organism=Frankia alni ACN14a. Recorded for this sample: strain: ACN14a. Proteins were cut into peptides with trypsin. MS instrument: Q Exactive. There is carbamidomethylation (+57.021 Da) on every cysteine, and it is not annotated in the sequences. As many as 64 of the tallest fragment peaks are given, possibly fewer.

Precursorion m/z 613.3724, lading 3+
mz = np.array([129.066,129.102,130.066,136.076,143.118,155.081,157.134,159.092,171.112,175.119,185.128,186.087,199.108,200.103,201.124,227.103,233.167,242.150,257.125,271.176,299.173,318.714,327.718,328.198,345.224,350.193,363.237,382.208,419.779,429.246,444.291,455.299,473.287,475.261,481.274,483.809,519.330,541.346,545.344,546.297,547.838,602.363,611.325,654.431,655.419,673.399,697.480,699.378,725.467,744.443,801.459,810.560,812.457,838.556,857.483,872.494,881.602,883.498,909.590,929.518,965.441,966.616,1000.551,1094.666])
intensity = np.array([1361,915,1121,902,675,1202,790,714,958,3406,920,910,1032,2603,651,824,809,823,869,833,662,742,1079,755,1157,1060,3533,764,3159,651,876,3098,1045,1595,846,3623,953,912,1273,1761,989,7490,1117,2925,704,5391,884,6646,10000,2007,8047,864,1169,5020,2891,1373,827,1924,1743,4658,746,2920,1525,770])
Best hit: RGLLTLALAGAGAAGTVAVR
P(correct): 99%
Modified residues: none
Molecular formula: C80H144N26O23
Error: +3.0 ppm
Intensity explained: 74%
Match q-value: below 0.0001
Protein match: Uncharacterized protein (FRAAL6767, Q0RAZ8)
Residues: 169-188
Identified fragments: 725.47 is b7, 801.46 is y9, 602.36 is y6, 673.40 is y7, 838.56 is b8, 929.52 is y11, 483.81 is b10^2, 363.24 is b7^2, 175.12 is y1, 419.78 is b8^2, 455.30 is b9^2, 654.43 is b6, 966.62 is b10, 200.10 is int AGA, 744.44 is y8, 909.59 is b9, 1000.55 is y12, 872.49 is y10, 129.07 is int AG, 545.34 is y5, 345.22 is y3, 327.72 is b6^2, 547.84 is b12^2, 171.11 is int GL, 519.33 is b11^2, 185.13 is int LA, 541.35 is b5, 186.09 is int GAG, 444.29 is y4, 257.13 is int AGAG, 810.56 is a8, 271.18 is b5^2, 242.15 is int LAG, 157.13 is int LA-CO, 1094.67 is b12, 328.20 is y3-NH3, 318.71 is b6-H2O^2, 143.12 is int GL-CO, 201.12 is int TV